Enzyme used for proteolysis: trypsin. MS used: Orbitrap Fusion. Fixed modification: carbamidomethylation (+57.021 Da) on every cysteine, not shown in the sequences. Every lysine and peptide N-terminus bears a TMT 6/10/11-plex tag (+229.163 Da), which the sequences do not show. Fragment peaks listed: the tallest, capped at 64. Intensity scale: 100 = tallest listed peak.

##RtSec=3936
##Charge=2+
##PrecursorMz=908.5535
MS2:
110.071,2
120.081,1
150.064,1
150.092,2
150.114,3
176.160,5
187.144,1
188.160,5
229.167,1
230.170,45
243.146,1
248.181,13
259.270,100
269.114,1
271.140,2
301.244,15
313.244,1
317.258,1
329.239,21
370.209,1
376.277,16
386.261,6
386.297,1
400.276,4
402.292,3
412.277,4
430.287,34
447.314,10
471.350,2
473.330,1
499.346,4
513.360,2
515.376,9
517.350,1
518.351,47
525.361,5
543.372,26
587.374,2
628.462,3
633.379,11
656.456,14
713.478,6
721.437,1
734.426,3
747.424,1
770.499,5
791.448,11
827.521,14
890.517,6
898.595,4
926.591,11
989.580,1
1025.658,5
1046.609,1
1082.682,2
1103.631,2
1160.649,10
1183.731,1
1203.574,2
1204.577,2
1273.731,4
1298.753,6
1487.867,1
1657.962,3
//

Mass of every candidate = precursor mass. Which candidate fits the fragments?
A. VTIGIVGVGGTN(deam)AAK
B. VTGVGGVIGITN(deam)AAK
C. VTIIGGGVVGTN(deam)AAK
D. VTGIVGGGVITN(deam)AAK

Final answer: C, VTIIGGGVVGTN(deam)AAK. Totals of matched b and y ions: 17 for A, 11 for B, 25 for C and 11 for D.

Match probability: 99%
Peak identities: 230.170 tag ion; 271.140 int. GGGV; 301.244 a1; 329.239 b1; 376.277 y1; 402.292 a2; 412.277 b2-H2O; 430.287 b2; 447.314 y2; 515.376 a3; 518.351 y3; 525.361 b3-H2O; 543.372 b3; 628.462 a4; 633.379 y4; 656.456 b4; 713.478 b5; 734.426 y5; 770.499 b6; 791.448 y6; 827.521 b7; 890.517 y7; 898.595 a8; 926.591 b8; 989.580 y8; 1025.658 b9; 1046.609 y9; 1082.682 b10; 1103.631 y10; 1160.649 y11; 1183.731 b11; 1273.731 y12; 1298.753 b12; 1487.867 y14